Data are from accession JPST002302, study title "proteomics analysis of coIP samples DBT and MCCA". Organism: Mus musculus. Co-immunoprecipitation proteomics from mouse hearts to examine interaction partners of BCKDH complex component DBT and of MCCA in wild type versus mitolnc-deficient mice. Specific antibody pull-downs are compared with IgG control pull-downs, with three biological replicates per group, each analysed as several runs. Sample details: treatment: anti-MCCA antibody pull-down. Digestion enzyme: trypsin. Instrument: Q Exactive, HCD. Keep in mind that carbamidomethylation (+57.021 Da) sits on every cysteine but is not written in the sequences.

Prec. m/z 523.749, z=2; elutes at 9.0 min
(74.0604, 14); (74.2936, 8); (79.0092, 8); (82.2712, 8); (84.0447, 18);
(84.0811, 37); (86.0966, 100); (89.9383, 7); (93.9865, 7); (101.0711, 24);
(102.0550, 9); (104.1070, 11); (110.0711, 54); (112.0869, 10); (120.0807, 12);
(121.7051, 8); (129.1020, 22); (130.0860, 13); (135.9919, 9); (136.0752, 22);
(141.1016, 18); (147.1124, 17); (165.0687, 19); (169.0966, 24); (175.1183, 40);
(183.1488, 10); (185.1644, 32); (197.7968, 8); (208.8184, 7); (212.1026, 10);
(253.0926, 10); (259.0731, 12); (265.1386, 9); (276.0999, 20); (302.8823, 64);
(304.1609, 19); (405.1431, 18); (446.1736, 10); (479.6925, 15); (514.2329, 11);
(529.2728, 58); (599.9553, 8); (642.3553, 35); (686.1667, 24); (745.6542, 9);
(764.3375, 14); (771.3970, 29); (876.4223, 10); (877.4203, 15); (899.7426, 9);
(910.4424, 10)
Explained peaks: {"y1": 175.1183, "y2": 304.1609, "y4": 529.2728, "y4++": 265.1386, "y5": 642.3553, "y6": 771.3970, "b2": 276.0999, "b3": 405.1431, "b2-CH4SO": 212.1026, "b2-NH3": 259.0731, "imm. E-H2O": 84.0447, "imm. L/I": 86.0966, "imm. Q": 101.0711, "imm. E": 102.0550, "imm. R-NH3": 112.0869}
Possible peptides:
#1 M(ox)QELPQER, probability 99%
Elemental formula: C42H71N13O16S | Share of listed intensity explained: 41% | Organism: Mus musculus